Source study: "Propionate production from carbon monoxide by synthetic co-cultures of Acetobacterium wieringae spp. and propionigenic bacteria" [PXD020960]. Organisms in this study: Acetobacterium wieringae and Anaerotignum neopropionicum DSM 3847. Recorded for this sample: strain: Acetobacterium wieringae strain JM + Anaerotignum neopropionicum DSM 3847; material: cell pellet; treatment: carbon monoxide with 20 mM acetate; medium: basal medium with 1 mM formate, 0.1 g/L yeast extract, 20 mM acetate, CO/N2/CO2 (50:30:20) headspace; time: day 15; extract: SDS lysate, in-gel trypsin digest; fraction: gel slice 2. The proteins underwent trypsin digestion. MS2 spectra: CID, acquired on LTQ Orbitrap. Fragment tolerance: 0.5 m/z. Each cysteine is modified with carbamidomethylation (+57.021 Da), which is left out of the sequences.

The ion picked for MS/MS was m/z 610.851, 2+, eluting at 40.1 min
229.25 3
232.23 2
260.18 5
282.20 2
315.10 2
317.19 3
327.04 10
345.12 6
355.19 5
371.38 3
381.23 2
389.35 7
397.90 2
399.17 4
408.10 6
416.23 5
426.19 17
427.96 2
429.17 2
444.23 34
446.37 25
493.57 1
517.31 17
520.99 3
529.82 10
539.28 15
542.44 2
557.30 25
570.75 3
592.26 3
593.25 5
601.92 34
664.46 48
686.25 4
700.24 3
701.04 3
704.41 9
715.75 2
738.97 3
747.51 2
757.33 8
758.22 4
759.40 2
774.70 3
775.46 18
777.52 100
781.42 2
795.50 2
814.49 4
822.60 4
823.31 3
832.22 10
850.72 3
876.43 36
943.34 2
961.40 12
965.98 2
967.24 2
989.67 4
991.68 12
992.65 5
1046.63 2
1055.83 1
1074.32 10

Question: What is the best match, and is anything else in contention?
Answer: SGSLVIFAGELK - 0.99

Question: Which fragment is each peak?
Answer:
y2	260.18
a4	317.19
b4-H2O	327.04
b4	345.12
a5	416.23
b5-H2O	426.19
b5	444.23
y4	446.37
y5	517.31
y10-H2O^2+	529.82
b6-H2O	539.28
b6	557.30
p-H2O^2+	601.92
y6	664.46
b7-H2O	686.25
b7	704.41
b8-H2O	757.33
b8-H2O isotope	758.22
b8	775.46
y7	777.52
b9-H2O	814.49
b9	832.22
y8	876.43
b10	961.40
y9	989.67

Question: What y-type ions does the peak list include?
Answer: y2, y4, y5, y6, y7, y8 and y9.

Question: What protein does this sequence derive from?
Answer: BMP family ABC transporter substrate-binding protein (ACWI_25320, A0A1F2PES9, Acetobacterium wieringae), residues 319 to 330.

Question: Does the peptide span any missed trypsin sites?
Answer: Missed sites: 0.

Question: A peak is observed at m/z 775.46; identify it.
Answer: m/z 775.46 is labelled b8, which refers to the first 8 residues (SGSLVIFA), charge 1+.